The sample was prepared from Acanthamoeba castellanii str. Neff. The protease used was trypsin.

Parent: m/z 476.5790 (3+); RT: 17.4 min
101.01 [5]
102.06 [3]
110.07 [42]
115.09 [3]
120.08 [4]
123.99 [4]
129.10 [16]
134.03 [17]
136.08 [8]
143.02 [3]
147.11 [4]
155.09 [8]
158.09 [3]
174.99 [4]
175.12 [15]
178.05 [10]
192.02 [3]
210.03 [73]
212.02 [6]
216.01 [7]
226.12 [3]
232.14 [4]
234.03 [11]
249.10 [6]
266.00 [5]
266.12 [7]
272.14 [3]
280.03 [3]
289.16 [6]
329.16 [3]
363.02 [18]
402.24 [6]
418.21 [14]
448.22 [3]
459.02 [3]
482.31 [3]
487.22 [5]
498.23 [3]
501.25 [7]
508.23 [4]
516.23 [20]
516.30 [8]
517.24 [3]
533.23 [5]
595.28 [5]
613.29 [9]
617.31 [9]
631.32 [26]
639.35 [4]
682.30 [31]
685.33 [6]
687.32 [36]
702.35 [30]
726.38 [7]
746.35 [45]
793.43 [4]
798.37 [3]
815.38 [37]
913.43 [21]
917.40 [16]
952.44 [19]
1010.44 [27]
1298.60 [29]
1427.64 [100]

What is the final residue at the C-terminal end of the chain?
Residue: arginine (R).

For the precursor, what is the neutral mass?
1426.715 Da. Working: subtract the proton mass 1.00728 from the m/z, then multiply by 3.

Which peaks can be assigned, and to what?
175.12: y1; 289.16: y2; 402.24: y3; 631.32: y5; 702.35: y6; 613.29: b6; 726.38: b7; 158.09: y1-17; 272.14: y2-17; 685.33: y6-17; 226.12: b2-17; 498.23: b5-18; 595.28: b6-18; 448.22: b9-17^2; 102.06: imm(E)

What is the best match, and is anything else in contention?
NKSEGPLADNINR
Estimated confidence: 0.98

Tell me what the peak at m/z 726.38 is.
Peak at m/z 726.38, assigned b7: the first 7 residues (NKSEGPL), charge 1+.